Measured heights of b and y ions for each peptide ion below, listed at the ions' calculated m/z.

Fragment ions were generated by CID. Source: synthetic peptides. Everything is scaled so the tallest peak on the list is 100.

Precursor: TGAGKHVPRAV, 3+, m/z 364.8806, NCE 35
118.086;1 <y1>
159.076;9 <b2>
173.116;1 <y3(2+)>
189.123;1 <y2>
208.119;1 <b5(2+)>
221.642;9 <y4(2+)>
230.114;2 <b3>
271.176;9 <y5(2+)>
276.648;9 <b6(2+)>
287.135;3 <b4>
326.182;55 <b7(2+)>
339.706;9 <y6(2+)>
345.224;1 <y3>
374.709;1 <b8(2+)>
403.753;1 <y7(2+)>
415.230;3 <b5>
432.264;10 <y8(2+)>
442.277;100 <y4>
452.759;1 <b9(2+)>
467.783;31 <y9(2+)>
488.278;2 <b10(2+)>
496.293;41 <y10(2+)>
541.346;6 <y5>
552.289;16 <b6>
651.357;2 <b7>
678.405;2 <y6>
806.500;1 <y7>

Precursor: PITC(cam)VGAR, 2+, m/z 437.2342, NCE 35
175.119;10 <y1>
211.144;19 <b2>
246.156;2 <y2>
303.178;14 <y3>
312.192;7 <b3>
332.166;2 <y6(2+)>
388.708;1 <y7(2+)>
402.246;6 <y4>
472.222;3 <b4>
562.277;12 <y5>
571.291;4 <b5>
628.312;1 <b6>
663.324;100 <y6>
699.349;8 <b7>
776.408;5 <y7>

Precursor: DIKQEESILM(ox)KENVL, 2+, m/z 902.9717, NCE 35
345.213;1 <y3>
357.213;1 <b3>
472.240;2 <b8(2+)>
474.256;2 <y4>
485.272;6 <b4>
488.281;1 <y8(2+)>
596.318;2 <y10(2+)>
602.300;18 <b10(2+)>
602.351;18 <y5>
614.314;7 <b5>
666.347;2 <b11(2+)>
724.869;2 <y12(2+)>
730.869;10 <b12(2+)>
743.357;13 <b6>
749.386;16 <y6>
787.890;38 <b13(2+)>
788.916;29 <y13(2+)>
830.389;7 <b7>
837.424;100 <b14(2+)>
845.458;74 <y14(2+)>
862.470;39 <y7>
943.473;19 <b8>
975.554;9 <y8>
1056.557;17 <b9>
1062.586;15 <y9>
1191.629;8 <y10>
1203.593;14 <b10>
1320.672;8 <y11>
1331.688;7 <b11>
1448.730;6 <y12>
1460.730;5 <b12>
1574.773;1 <b13>
1576.825;1 <y13>